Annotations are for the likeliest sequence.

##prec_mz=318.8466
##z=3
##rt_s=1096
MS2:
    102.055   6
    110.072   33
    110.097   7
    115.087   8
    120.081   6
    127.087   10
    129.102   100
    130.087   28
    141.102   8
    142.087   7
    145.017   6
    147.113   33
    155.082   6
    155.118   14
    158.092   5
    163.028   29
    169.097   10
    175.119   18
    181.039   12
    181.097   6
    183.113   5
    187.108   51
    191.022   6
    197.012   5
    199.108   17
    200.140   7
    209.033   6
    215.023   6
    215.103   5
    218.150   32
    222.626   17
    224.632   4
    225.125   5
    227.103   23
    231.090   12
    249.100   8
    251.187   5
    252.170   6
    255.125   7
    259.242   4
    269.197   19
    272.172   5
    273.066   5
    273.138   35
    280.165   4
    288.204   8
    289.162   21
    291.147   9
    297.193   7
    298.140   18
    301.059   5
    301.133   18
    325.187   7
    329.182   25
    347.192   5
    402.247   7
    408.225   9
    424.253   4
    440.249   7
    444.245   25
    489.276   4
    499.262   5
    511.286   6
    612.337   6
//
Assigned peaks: 147.113 is y1, 218.150 is y2, 347.192 is y3, 444.245 is y4, 222.626 is y4(2+), 612.337 is y6, 215.103 is b2, 440.249 is b4, 511.286 is b5, 129.102 is y1-18, 130.087 is y1-17, 200.140 is y2-18, 329.182 is y3-18, 325.187 is b3-18, 187.108 is a2, 297.193 is internal KPA, 298.140 is internal APE, 102.055 is imm E
Candidates: {"DVKPAPEAK": 0.99}
Modified residues: none
Molecular formula: C42H71N11O14
Calculated monoisotopic mass: 953.5182 Da
Precursor mass error: -0.2 ppm
Share of listed intensity explained: 45%
Cleavages seen: 7 of 8
Residues whose order the peaks leave open: D1-V2

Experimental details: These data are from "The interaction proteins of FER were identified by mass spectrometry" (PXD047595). Sample source (organism): Arabidopsis thaliana. Recorded for this sample: genotype: FER-GFP transgenic; treatment: FER-GFP pull-down. Digestion protease: trypsin. Fragmentation by HCD; spectra measured on Q Exactive Plus.